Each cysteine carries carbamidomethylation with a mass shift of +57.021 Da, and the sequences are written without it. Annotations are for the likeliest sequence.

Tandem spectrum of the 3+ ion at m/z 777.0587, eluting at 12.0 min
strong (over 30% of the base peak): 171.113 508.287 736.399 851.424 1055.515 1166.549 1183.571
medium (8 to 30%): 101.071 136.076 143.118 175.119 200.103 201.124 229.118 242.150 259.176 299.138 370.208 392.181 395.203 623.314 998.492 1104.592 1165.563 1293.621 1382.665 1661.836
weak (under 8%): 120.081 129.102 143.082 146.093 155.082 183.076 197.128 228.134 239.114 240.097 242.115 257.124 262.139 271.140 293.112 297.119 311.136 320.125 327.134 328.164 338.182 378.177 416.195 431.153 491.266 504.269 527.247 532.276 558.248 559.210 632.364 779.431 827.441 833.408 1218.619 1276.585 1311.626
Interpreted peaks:
immonium F 120.081
y1-H2O 129.102
immonium Y 136.076
a2 201.124
b2 229.118
y2 262.139
b3 392.181
y4 504.269
y5 632.364
y6 779.431
y9 1104.592
y15 1661.836
ID: VEYYIPGSTTNPEVFKLEDK, strong
Modifications: none; Elemental formula: C107H161N23O35; Explained intensity: 13%; Bond coverage: 8 of 19; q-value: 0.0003

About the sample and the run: Recorded for this sample: material: cells. Protein cleavage by trypsin. Instrument = Orbitrap Fusion Lumos.